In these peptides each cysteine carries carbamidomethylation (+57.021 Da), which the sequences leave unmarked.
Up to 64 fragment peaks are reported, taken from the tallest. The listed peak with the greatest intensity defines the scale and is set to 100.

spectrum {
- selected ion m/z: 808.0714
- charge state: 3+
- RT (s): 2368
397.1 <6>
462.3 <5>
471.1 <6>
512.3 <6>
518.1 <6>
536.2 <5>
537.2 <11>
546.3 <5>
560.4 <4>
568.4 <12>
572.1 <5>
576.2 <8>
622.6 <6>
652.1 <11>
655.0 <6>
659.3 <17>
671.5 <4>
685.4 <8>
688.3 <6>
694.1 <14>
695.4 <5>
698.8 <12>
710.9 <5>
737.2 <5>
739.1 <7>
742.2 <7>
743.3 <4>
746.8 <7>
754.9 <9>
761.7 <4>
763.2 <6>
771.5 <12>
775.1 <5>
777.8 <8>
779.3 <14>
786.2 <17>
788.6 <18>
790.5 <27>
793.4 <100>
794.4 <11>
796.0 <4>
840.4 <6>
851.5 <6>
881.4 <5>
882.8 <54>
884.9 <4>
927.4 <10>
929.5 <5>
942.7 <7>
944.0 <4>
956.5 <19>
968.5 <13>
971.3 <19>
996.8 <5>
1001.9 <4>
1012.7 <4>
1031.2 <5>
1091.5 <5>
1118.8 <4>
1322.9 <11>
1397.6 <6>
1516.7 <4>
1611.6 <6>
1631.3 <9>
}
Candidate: VLDALFPSVQGGTCAIPGAFGCGK
Estimated confidence: good, 90%
Lower-ranked matches: -
Calculated monoisotopic mass: 2421.1821 Da | Mass error: +4.2 ppm | Bond coverage: 8 of 23 | Organism: Trypanosoma brucei | Precursor neutral mass: 2421.192 Da | Order not shown by the fragments: V1-A4, P7-S8, Q10-A15, P17-A19, F20-K24
Peak identities: 568.4 y_5 | 793.4 y_8 | 790.5 y_16^2+ | 882.8 y_18^2+ | 1012.7 y_20^2+ | 512.3 b_5 | 659.3 b_6 | 942.7 b_9 | 1516.7 b_15 | 794.4 y_8 isotope

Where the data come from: The sample was taken from Trypanosoma brucei. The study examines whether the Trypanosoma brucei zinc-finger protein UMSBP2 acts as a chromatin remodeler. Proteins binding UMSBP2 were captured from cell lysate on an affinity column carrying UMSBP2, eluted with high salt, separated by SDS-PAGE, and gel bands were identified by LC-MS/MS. Sample conditions: material: cell lysate; treatment: affinity pull-down with TbUMSBP2 bait; extract: high-salt eluate, SDS-PAGE gel band, tryptic digest. Enzymatic digestion was performed using trypsin. MS2 spectra: CID, acquired on LTQ Orbitrap. Fragment masses are of low resolution, good to about 0.5 m/z.